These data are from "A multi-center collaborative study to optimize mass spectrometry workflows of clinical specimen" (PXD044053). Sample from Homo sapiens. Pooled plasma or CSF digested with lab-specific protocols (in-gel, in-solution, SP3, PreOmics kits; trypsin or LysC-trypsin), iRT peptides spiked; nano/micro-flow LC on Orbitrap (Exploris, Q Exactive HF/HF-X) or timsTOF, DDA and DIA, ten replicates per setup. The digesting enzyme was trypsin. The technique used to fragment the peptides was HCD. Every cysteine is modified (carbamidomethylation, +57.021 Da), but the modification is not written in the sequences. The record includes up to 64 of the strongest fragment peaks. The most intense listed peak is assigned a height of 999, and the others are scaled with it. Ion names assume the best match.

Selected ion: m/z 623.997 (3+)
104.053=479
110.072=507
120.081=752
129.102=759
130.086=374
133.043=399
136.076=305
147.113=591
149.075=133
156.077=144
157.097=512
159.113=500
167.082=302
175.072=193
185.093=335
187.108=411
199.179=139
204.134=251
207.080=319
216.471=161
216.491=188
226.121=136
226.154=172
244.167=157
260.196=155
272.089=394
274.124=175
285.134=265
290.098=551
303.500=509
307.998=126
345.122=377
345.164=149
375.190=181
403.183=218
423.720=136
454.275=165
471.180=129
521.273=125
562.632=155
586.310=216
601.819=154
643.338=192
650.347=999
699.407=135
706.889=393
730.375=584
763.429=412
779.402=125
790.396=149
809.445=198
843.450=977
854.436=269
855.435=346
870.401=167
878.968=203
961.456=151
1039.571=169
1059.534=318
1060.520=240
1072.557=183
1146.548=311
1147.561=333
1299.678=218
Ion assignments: 147.11 y1 +K, 204.13 y2 +G, 423.72 y7++, 961.46 y8 +D, 601.82 y10++ +KL, 1299.68 y11 +P, 650.35 y11++, 706.89 y12++ +L, 763.43 y13++ +L, 843.45 y14++ +C, 562.63 y14+++, 878.97 y15++ +A, 586.31 y15+++, 185.09 b2 +[+42.0106]-AA, 345.12 b3 +C, 129.10 y1-H2O, 130.09 y1-NH3, 187.11 y2-NH3, 167.08 b2-H2O, 779.40 b7-NH3, 157.10 a2, 133.04 immonium C(cam)
Ranking:
#1 [+42.0106]-AACLLPKLDELRDEGK: 80%
Precursor neutral mass: 1868.969 Da